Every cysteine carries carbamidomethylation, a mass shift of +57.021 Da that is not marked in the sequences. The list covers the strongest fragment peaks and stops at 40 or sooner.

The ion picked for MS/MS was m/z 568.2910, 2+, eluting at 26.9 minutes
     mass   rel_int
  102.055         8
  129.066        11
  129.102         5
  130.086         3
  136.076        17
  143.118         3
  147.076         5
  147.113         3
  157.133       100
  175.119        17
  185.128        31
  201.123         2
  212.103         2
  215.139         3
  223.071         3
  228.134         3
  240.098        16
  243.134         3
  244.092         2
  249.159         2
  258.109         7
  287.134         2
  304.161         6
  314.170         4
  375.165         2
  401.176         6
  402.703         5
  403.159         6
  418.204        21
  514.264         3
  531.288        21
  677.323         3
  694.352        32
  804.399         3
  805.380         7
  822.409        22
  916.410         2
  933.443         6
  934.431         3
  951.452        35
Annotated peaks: imm E = 102.055, imm Y = 136.076, a2 = 157.133, y1 = 175.119, b2 = 185.128, int IE-CO = 215.139, int LN = 228.134, int EQ-H2O = 240.098, int IE = 243.134, int NE = 244.092, int EQ = 258.109, y2-NH3 = 287.134, y2 = 304.161, b3 = 314.170, y3-NH3 = 401.176, y6-H2O++ = 402.703, y3 = 418.204, y4-NH3 = 514.264, y4 = 531.288, y5-NH3 = 677.323, y5 = 694.352, y6-H2O = 804.399, y6-NH3 = 805.380, y6 = 822.409, y7-H2O = 933.443, y7-NH3 = 934.431, y7 = 951.452
Peptide matches: {"AIEQYLNER": "confident, 99%"}
Monoisotopic mass: 1134.5669 Da
Error: +0.4 ppm
Intensity explained: 88%
Backbone bonds with an ion: 7 of 8
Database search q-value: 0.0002
Taxon: Salmo salar
Precursor neutral mass: 1134.567 Da
Stretches of unproven order: A1-I2

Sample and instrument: Species: Salmo salar. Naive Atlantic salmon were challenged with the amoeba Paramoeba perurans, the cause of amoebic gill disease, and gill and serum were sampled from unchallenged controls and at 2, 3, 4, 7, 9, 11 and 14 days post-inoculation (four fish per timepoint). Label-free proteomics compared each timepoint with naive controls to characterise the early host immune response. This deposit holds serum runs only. Experimental condition: material: blood serum. Enzymatic digestion was performed using trypsin. Acquisition: HCD on Q Exactive.